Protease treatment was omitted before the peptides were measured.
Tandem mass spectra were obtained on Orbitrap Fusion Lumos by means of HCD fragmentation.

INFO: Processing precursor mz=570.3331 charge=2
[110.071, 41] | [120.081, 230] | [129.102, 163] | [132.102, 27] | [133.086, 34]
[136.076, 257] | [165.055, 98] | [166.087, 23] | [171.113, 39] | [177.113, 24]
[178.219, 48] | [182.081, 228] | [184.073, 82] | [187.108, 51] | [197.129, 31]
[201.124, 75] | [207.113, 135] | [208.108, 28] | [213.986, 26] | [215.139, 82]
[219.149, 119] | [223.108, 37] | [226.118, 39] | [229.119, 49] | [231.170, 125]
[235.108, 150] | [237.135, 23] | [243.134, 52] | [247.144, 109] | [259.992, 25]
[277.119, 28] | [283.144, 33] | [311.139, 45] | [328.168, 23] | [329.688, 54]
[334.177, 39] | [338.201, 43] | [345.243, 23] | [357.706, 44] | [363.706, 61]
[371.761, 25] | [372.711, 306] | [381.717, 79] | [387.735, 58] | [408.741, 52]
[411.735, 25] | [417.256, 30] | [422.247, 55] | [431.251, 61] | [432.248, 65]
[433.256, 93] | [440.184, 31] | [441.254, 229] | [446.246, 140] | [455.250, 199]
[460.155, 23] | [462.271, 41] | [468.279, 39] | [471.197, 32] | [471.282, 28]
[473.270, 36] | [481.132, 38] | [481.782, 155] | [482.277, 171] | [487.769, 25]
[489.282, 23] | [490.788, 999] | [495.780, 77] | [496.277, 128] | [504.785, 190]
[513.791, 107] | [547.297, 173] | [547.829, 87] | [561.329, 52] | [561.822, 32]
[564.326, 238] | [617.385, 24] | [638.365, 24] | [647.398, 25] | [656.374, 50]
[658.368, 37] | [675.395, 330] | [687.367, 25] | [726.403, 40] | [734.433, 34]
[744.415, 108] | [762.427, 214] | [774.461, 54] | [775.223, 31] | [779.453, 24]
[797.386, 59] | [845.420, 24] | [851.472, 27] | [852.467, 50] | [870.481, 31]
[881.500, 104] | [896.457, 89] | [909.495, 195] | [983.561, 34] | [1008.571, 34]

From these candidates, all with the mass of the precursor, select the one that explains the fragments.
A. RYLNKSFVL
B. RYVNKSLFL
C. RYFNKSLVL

Select A (RYLNKSFVL).

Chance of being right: 0.99
Matched peaks: Imm-F (120.081); y1 (132.102); Imm-Y (136.076); y2 (231.170); b5-NH3²⁺ (329.688); internal SFV (334.177); b5²⁺ (338.201); b6-H2O²⁺ (372.711); b6²⁺ (381.717); b3 (433.256); b7-H2O²⁺ (446.246); b7²⁺ (455.250); internal KSFV (462.271); b8-H2O²⁺ (495.780); b8-NH3²⁺ (496.277); b8²⁺ (504.785); b4 (547.297); parent-H2O²⁺ (561.329); parent-NH3²⁺ (561.822); a5 (647.398); b5-NH3 (658.368); b5 (675.395); a6 (734.433); b6-H2O (744.415); b6 (762.427); a7 (881.500); b7 (909.495); y8 (983.561); b8 (1008.571)